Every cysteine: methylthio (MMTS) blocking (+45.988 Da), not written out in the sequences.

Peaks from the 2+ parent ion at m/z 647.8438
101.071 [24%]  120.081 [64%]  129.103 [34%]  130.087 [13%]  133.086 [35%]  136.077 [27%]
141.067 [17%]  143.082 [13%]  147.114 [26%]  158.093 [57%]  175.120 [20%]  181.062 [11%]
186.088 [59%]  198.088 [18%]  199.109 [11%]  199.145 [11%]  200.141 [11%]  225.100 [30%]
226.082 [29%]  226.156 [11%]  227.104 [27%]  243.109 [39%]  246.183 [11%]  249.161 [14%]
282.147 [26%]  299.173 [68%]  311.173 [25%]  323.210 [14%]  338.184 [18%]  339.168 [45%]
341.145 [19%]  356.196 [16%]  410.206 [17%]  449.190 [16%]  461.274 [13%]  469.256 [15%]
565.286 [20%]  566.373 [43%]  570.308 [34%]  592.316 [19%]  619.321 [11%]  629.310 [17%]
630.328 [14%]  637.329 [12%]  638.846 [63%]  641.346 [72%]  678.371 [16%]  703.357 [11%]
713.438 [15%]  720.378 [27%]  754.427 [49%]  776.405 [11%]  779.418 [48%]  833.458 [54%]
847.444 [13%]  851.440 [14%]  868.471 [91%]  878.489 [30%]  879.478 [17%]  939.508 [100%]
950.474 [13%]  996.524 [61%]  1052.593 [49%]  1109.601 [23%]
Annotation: 175.12 = y1 +R | 469.26 = y3 +FF | 570.31 = y4 +T | 641.35 = y5 +A | 754.43 = y6 +L | 868.47 = y7 +N | 939.51 = y8 +A | 1052.59 = y9 +L | 243.11 = b2 +QN | 356.20 = b3 +L | 158.09 = y1-NH3 | 851.44 = y7-NH3 | 225.10 = b2-H2O | 226.08 = b2-NH3 | 338.18 = b3-H2O | 339.17 = b3-NH3 | 410.21 = b4-NH3 | 637.33 = b6-NH3 | 101.07 = a1 | 638.85 = precursor-H2O++ | 186.09 = internal AN | 299.17 = internal NLA | 120.08 = immonium F
Shortlist: {"QNLANLATFFR": "fairly high, 90%"}
Theoretical neutral mass: 1293.6830 Da | Precursor mass error: -7.7 ppm | Intensity explained: 53% | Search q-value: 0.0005 | Protein match: Sterol 24-C-methyltransferase ERG6 (ERG6, P25087) | Protein positions: 298-308 | Peptide ends: one end was not made by the enzyme | Order taken from the database: Q1-N2

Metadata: Origin (species): Saccharomyces cerevisiae. Digestion enzyme: trypsin.